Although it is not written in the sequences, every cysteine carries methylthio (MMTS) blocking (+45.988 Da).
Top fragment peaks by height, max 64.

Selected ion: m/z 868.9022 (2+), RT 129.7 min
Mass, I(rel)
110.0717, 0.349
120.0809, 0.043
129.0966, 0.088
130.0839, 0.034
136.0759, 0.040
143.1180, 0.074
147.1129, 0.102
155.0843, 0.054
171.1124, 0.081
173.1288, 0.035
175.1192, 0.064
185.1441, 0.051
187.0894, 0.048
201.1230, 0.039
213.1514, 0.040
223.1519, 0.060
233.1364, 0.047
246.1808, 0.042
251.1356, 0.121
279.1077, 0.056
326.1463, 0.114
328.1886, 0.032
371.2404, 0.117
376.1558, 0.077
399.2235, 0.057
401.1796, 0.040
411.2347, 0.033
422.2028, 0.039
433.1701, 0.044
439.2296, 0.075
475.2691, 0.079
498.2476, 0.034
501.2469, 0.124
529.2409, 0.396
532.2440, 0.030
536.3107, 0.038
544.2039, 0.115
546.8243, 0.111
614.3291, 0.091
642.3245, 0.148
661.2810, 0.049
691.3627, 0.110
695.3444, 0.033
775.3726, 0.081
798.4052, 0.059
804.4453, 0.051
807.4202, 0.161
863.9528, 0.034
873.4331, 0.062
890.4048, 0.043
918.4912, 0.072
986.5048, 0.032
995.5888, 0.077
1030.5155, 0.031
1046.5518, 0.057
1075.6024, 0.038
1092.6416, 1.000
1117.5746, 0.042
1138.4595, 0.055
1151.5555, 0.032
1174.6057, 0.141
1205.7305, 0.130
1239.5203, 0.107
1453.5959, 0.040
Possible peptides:
1. AVLDVTCVDSMADPVR - 90%
Modifications: only the fixed ones; Theoretical neutral mass: 1735.7943 Da
Identified fragments:
- 175.1192: y1
- 371.2404: y3
- 775.3726: y7
- 890.4048: y8
- 1138.4595: y10
- 1239.5203: y11
- 1453.5959: y13
- 171.1124: b2
- 399.2235: b4
- 661.2810: y12-NH3++
- 143.1180: a2
Probably mixed in: DYLHLPPEIVPATLR [z=2] - b4 529.2409, b5 642.3245, y9 995.5888, y10 1092.6416, y11 1205.7305

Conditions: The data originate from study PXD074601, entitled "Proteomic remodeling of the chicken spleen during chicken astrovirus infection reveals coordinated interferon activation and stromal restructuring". Organism of origin: Gallus gallus. Sample conditions: strain: specific-pathogen-free White Leghorn; material: spleen; time: 4 days post-infection. The enzyme used for digestion was trypsin. Acquisition was done on Q Exactive.